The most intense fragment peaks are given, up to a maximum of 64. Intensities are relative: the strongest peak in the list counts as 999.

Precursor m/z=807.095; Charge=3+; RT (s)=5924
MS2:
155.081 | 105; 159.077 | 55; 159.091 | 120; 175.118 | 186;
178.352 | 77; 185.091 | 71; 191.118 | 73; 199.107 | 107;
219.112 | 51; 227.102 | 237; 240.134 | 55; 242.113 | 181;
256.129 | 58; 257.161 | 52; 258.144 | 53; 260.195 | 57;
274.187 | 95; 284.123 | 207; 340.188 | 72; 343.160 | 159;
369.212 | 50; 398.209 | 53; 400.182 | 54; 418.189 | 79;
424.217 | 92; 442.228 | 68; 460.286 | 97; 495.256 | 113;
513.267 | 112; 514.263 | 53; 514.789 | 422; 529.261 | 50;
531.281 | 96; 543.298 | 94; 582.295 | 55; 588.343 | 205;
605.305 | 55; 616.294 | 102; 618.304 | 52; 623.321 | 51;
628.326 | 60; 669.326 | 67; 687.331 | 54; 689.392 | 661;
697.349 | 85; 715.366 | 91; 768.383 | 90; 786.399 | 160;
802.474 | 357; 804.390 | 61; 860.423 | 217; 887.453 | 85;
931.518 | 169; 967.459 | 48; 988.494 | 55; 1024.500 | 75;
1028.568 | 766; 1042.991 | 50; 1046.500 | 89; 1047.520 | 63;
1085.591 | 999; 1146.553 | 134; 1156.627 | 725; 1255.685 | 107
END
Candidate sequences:
  ASTTGISSVTTGTVAGPEITQSVVR [99%]
Intensity explained: 74%
Bonds covered: 14 of 24
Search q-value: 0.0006
Observed mass: 2418.263 Da
Cleavage: one end was not made by the enzyme
Fragment annotation:
155.081 internal GP
159.077 b2
175.118 y1
199.107 internal PE-CO
227.102 internal PE
240.134 internal GIS-H2O
242.113 b3-H2O
257.161 y2-NH3
258.144 internal GIS
274.187 y2
284.123 internal GPE
340.188 internal PEI
343.160 b4-H2O
400.182 b5-H2O
418.189 b5
460.286 y4
513.267 b6-H2O
514.789 y9 2+
543.298 y10 2+
588.343 y5
618.304 b7
687.331 b8-H2O
689.392 y6
786.399 b9-H2O
802.474 y7
931.518 y8
988.494 b11-H2O
1028.568 y9
1085.591 y10
1146.553 b13-H2O
1156.627 y11
1255.685 y12

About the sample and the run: The analysed material came from Arabidopsis thaliana. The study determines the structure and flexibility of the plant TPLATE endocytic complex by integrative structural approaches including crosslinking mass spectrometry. The sample was digested using trypsin.